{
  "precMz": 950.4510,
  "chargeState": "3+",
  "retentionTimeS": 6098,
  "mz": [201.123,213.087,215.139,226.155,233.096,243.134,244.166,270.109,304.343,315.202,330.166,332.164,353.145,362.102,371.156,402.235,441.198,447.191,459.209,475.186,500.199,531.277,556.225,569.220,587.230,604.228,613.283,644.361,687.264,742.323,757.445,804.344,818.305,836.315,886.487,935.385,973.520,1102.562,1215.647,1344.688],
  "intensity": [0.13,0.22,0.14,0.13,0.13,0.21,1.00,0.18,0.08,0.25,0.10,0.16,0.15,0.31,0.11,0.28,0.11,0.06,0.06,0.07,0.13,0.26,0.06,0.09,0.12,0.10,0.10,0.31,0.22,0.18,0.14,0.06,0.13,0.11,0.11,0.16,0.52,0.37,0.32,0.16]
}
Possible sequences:
- MDDLETMVISPDGTELESEIIESAPK 0.99
Mods: none
Chemical formula: C120H197N27O48S2
Monoisotopic mass: 2848.3246 Da
Precursor mass error: +2.3 ppm
Bonds covered: 16 of 25
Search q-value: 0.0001
Measured neutral mass: 2848.331 Da
Annotation:
int IS: 201.123
int PD: 213.087
int LE-28: 215.139
y2-18: 226.155
int TM: 233.096
int LE: 243.134
y2: 244.166
int PDG: 270.109
y3: 315.202
int LES: 330.166
int TMV: 332.164
b3: 362.102
int PDGT: 371.156
y4: 402.235
a4: 447.191
int DLET: 459.209
b4: 475.186
int PDGTE: 500.199
y5: 531.277
b5: 604.228
int PDGTEL: 613.283
y6: 644.361
b6-18: 687.264
y7: 757.445
b7-18: 818.305
b7: 836.315
y8: 886.487
b8: 935.385
y9: 973.520
y10: 1102.562
y11: 1215.647
y12: 1344.688

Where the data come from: The protease here was trypsin. Acquisition instrument: Q Exactive.